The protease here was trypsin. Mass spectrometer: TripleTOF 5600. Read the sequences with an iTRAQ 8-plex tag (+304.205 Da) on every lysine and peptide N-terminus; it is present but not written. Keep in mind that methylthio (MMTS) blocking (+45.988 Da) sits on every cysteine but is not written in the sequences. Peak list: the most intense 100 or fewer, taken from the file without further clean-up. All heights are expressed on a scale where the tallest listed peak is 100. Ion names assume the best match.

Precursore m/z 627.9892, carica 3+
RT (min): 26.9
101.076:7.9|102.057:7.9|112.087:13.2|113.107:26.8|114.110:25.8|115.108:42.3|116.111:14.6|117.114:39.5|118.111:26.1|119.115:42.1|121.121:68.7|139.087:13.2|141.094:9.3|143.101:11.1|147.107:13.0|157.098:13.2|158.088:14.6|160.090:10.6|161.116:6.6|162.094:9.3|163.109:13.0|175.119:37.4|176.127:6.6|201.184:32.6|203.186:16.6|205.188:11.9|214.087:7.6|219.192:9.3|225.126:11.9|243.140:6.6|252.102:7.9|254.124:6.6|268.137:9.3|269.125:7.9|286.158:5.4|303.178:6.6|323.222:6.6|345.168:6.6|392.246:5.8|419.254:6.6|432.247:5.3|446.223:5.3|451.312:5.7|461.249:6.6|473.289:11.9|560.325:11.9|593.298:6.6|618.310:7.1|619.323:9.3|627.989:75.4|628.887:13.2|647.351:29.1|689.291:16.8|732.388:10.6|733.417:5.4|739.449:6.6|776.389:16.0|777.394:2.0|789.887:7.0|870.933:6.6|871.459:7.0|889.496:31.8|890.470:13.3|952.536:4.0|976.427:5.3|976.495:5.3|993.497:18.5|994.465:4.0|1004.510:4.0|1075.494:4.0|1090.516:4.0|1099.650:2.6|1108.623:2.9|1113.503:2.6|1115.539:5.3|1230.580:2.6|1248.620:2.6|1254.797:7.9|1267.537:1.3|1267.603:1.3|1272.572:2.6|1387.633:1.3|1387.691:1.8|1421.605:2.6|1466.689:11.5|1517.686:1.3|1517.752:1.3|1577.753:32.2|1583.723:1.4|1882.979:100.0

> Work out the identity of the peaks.
precursor+++ at 627.989 | reporter ion at 121.121 | reporter ion at 115.108 | reporter ion at 119.115 | reporter ion at 117.114 | y(1) at 175.119 | y(6) at 647.351 | reporter ion at 113.107 | reporter ion at 118.111 | reporter ion at 114.110 | b(7) at 993.497 | y(7) at 776.389 | reporter ion at 116.111 | Imm-R-NH3 at 112.087 | y(4) at 473.289 | y(5) at 560.325 | b(12) at 1466.689 | b(5)-NH3 at 732.388 | b(9)++ at 618.310 | y(8)-H2O at 871.459 | y(2) at 303.178 | b(1) at 392.246 | y(10)-H2O at 1115.539 | y(9) at 1004.510 | y(7) M+1 at 777.394

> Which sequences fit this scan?
SSGGREDLESSGLQR (99%)

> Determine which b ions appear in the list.
b1, b7, b9 and b12.

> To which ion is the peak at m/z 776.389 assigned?
What appears at m/z 776.389 is y(7), namely the last 7 residues (ESSGLQR), charge 1+.

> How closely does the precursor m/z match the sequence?
Calculated m/z: 627.9904; error: -2.0 ppm.